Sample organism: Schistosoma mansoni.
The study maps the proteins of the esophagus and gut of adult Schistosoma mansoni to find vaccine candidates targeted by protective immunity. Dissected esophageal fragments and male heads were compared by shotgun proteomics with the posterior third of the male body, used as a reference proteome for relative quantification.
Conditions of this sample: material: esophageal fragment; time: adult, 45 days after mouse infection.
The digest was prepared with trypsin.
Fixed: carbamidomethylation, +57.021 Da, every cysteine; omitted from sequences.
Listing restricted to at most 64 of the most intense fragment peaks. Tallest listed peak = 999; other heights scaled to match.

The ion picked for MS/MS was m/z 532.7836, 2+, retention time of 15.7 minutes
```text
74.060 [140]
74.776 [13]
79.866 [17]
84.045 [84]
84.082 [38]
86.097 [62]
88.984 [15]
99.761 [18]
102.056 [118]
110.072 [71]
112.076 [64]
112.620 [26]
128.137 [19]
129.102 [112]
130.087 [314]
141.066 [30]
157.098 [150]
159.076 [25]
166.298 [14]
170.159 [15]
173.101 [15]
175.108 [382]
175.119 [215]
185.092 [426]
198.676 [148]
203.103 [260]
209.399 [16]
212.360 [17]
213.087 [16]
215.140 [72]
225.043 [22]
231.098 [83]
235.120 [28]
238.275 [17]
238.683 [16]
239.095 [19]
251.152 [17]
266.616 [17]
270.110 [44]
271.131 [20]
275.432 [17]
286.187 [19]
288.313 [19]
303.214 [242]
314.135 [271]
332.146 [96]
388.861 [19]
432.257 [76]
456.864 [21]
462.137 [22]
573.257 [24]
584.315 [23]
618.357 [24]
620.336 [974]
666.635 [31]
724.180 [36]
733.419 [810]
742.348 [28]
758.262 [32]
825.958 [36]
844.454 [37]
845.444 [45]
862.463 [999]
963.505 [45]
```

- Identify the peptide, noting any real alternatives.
  TTELSTEKR
Conf.: very high
Other candidates: none

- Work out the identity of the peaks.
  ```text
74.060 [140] a1
74.776 [13] unassigned
79.866 [17] unassigned
84.045 [84] Imm-E-H2O
84.082 [38] Imm-K-NH3
86.097 [62] Imm-L/I
88.984 [15] unassigned
99.761 [18] unassigned
102.056 [118] Imm-E
110.072 [71] unassigned
112.076 [64] unassigned
112.620 [26] unassigned
128.137 [19] unassigned
129.102 [112] unassigned
130.087 [314] unassigned
141.066 [30] unassigned
157.098 [150] unassigned
159.076 [25] unassigned
166.298 [14] unassigned
170.159 [15] unassigned
173.101 [15] unassigned
175.108 [382] a2
175.119 [215] y1
185.092 [426] b2-H2O
198.676 [148] unassigned
203.103 [260] b2
209.399 [16] unassigned
212.360 [17] unassigned
213.087 [16] int(TE-H2O)
215.140 [72] unassigned
225.043 [22] unassigned
231.098 [83] int(TE)
235.120 [28] unassigned
238.275 [17] unassigned
238.683 [16] unassigned
239.095 [19] unassigned
251.152 [17] unassigned
266.616 [17] unassigned
270.110 [44] unassigned
271.131 [20] unassigned
275.432 [17] unassigned
286.187 [19] y2-NH3
288.313 [19] unassigned
303.214 [242] y2
314.135 [271] b3-H2O
332.146 [96] b3
388.861 [19] unassigned
432.257 [76] y3
456.864 [21] unassigned
462.137 [22] unassigned
573.257 [24] unassigned
584.315 [23] unassigned
618.357 [24] unassigned
620.336 [974] y5
666.635 [31] unassigned
724.180 [36] unassigned
733.419 [810] y6
742.348 [28] unassigned
758.262 [32] unassigned
825.958 [36] unassigned
844.454 [37] y7-H2O
845.444 [45] y7-NH3
862.463 [999] y7
963.505 [45] y8
```